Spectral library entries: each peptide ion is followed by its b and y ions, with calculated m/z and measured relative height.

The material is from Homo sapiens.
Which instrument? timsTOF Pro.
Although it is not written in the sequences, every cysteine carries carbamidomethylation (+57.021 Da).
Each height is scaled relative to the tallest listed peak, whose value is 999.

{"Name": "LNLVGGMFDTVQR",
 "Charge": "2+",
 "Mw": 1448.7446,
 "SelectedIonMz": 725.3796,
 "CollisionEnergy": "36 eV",
 "data": [[228.134, 695, "b(2)"], [341.218, 999, "b(3)"], [440.287, 616, "b(4)"], [497.308, 184, "b(5)"], [503.294, 503, "y(4)"], [618.321, 831, "y(5)"], [765.389, 464, "y(6)"], [896.429, 360, "y(7)"], [953.451, 392, "y(8)"], [1010.472, 576, "y(9)"], [1109.541, 655, "y(10)"], [1222.625, 368, "y(11)"]]}

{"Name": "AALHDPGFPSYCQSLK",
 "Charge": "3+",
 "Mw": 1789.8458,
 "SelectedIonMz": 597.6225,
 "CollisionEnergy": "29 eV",
 "data": [[260.197, 481, "y(2)"], [318.163, 657, "y(5)++"], [347.229, 454, "y(3)"], [393.224, 641, "b(4)"], [399.694, 395, "y(6)++"], [405.201, 801, "b(8)++"], [453.727, 406, "b(9)++"], [475.287, 550, "y(4)"], [491.737, 999, "y(8)++"], [508.251, 721, "b(5)"], [605.304, 358, "b(6)"], [635.318, 390, "y(5)"], [642.308, 550, "y(11)++"], [662.326, 561, "b(7)"], [766.335, 192, "b(14)++"], [798.381, 529, "y(6)"], [809.394, 945, "b(8)"], [885.413, 646, "y(7)"], [982.466, 219, "y(8)"], [993.479, 299, "b(10)"]]}

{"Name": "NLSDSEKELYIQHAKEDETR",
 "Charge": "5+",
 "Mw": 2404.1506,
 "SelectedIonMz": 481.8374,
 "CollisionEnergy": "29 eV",
 "data": [[276.167, 999, "y(2)"], [389.190, 220, "y(6)++"], [405.209, 277, "y(3)"], [452.206, 235, "b(8)++"], [493.239, 270, "y(8)++"], [520.236, 208, "y(4)"], [557.268, 131, "y(9)++"], [613.810, 277, "y(10)++"], [649.279, 211, "y(5)"], [695.341, 250, "y(11)++"], [751.884, 262, "y(12)++"], [774.363, 116, "b(7)"], [777.374, 354, "y(6)"], [779.381, 259, "b(13)++"], [816.405, 211, "y(13)++"], [848.411, 128, "y(7)"], [944.974, 116, "y(15)++"], [985.470, 193, "y(8)"], [1113.528, 137, "y(9)"]]}

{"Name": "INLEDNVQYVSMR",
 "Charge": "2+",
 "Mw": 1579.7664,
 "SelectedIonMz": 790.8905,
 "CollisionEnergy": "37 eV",
 "data": [[228.134, 347, "b(2)"], [306.159, 437, "y(2)"], [341.218, 304, "b(3)"], [393.191, 745, "y(3)"], [470.261, 464, "b(4)"], [492.260, 398, "y(4)"], [585.288, 351, "b(5)"], [655.323, 367, "y(5)"], [699.331, 215, "b(6)"], [783.382, 999, "y(6)"], [798.399, 351, "b(7)"], [882.450, 398, "y(7)"], [926.458, 39, "b(8)"], [996.493, 203, "y(8)"], [1089.521, 250, "b(9)"], [1111.520, 316, "y(9)"], [1188.589, 164, "b(10)"], [1240.563, 180, "y(10)"], [1353.647, 176, "y(11)"], [1467.690, 78, "y(12)"]]}

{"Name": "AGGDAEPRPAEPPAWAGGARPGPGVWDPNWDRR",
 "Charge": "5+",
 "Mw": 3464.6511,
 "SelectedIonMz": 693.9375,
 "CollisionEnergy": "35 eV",
 "data": [[301.114, 288, "b(4)"], [316.667, 243, "y(4)++"], [331.220, 290, "y(2)"], [372.151, 141, "b(5)"], [422.215, 999, "y(6)++"], [426.204, 100, "b(9)++"], [574.770, 206, "b(12)++"], [623.297, 184, "b(13)++"], [699.339, 150, "y(11)++"], [746.369, 115, "y(5)"], [751.855, 154, "b(15)++"], [754.348, 186, "b(8)"], [787.373, 173, "b(16)++"], [843.422, 215, "y(6)"], [851.401, 59, "b(9)"], [922.438, 115, "b(10)"], [1051.480, 124, "b(11)"], [1075.525, 271, "y(19)++"], [1112.038, 156, "b(24)++"], [1161.572, 143, "b(25)++"]]}

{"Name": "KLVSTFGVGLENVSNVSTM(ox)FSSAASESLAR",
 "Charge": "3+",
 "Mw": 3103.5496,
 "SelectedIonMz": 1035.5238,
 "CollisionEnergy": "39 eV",
 "data": [[246.156, 317, "y(2)"], [341.255, 939, "b(3)"], [359.240, 643, "y(3)"], [428.287, 939, "b(4)"], [446.272, 406, "y(4)"], [575.315, 534, "y(5)"], [623.346, 673, "b(12)++"], [662.347, 831, "y(6)"], [672.880, 950, "b(13)++"], [687.322, 346, "y(13)++"], [716.396, 831, "b(14)++"], [730.838, 603, "y(14)++"], [733.384, 682, "y(7)"], [733.424, 514, "b(7)"], [773.417, 999, "b(15)++"], [780.372, 860, "y(15)++"], [804.421, 761, "y(8)"], [822.951, 702, "b(16)++"], [832.493, 574, "b(8)"], [880.910, 860, "y(17)++"], [889.514, 791, "b(9)"], [891.453, 277, "y(9)"], [916.991, 761, "b(18)++"], [978.485, 406, "y(10)"], [1002.598, 366, "b(10)"], [1051.987, 831, "y(20)++"], [1064.043, 692, "b(20)++"], [1108.529, 761, "y(21)++"], [1125.553, 574, "y(11)"], [1131.641, 554, "b(11)"], [1186.594, 761, "b(23)++"], [1272.589, 425, "y(12)"], [1344.752, 257, "b(13)"]]}

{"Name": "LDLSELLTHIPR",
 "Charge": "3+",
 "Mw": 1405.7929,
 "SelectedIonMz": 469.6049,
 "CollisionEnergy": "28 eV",
 "data": [[272.172, 694, "y(2)"], [368.727, 638, "y(6)++"], [425.269, 999, "y(7)++"], [522.315, 241, "y(4)"], [623.362, 432, "y(5)"], [736.446, 177, "y(6)"], [849.531, 489, "y(7)"], [885.493, 64, "b(8)"]]}

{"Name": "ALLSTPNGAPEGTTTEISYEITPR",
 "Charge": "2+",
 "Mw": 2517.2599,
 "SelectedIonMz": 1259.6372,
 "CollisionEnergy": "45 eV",
 "data": [[272.172, 492, "y(2)"], [298.213, 427, "b(3)"], [373.219, 999, "y(3)"], [385.245, 796, "b(4)"], [486.292, 420, "b(5)"], [486.303, 724, "y(4)"], [615.346, 442, "y(5)"], [697.388, 442, "b(7)"], [754.409, 470, "b(8)"], [778.409, 586, "y(6)"], [825.446, 869, "b(9)"], [865.441, 500, "y(7)"], [978.525, 253, "y(8)"], [1108.563, 268, "b(12)"], [1693.828, 304, "y(15)"]]}

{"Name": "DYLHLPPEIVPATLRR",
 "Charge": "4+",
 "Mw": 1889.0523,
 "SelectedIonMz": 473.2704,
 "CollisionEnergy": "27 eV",
 "data": [[357.224, 916, "y(6)++"], [406.759, 999, "y(7)++"], [444.304, 583, "y(3)"], [463.301, 312, "y(8)++"], [527.822, 846, "y(9)++"], [529.241, 624, "b(4)"], [545.352, 451, "y(4)"], [576.348, 694, "y(10)++"], [624.875, 700, "y(11)++"], [642.325, 493, "b(5)"], [713.442, 527, "y(6)"], [739.377, 347, "b(6)"]]}

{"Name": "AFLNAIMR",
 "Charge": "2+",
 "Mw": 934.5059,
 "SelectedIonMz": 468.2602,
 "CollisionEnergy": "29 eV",
 "data": [[419.243, 482, "y(3)"], [490.281, 486, "y(4)"], [517.277, 386, "b(5)"], [604.324, 868, "y(5)"], [717.408, 999, "y(6)"], [864.476, 215, "y(7)"]]}

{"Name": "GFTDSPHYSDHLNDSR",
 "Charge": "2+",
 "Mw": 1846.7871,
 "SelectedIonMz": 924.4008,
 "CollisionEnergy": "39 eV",
 "data": [[508.204, 808, "b(5)"], [604.305, 643, "y(5)"], [741.364, 747, "y(6)"], [742.315, 434, "b(7)"], [856.391, 999, "y(7)"], [905.379, 608, "b(8)"], [943.423, 469, "y(8)"], [992.411, 278, "b(9)"], [1106.486, 495, "y(9)"], [1107.438, 330, "b(10)"], [1244.497, 530, "b(11)"]]}

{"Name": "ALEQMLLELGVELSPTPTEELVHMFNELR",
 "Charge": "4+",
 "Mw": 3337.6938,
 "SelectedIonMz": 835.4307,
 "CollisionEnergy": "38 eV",
 "data": [[314.171, 999, "b(3)"], [523.266, 955, "y(8)++"], [531.289, 561, "y(4)"], [579.808, 701, "y(9)++"], [686.354, 622, "b(6)"], [807.901, 394, "y(13)++"], [809.397, 570, "y(6)"], [858.425, 535, "y(14)++"], [906.951, 639, "y(15)++"], [1045.525, 789, "y(8)"], [1071.530, 841, "y(18)++"], [1149.575, 666, "y(20)++"]]}

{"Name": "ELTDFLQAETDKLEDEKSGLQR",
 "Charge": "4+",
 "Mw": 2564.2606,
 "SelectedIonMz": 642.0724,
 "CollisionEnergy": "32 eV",
 "data": [[416.262, 390, "y(3)"], [473.283, 602, "y(4)"], [560.315, 746, "y(5)"], [688.410, 376, "y(6)"], [759.892, 999, "y(13)++"], [817.401, 951, "b(14)++"], [817.453, 417, "y(7)"], [847.420, 322, "b(7)"], [859.931, 664, "y(15)++"], [923.961, 719, "y(16)++"], [932.480, 376, "y(8)"], [980.503, 383, "y(17)++"], [1061.522, 410, "y(9)"], [1302.701, 62, "y(11)"]]}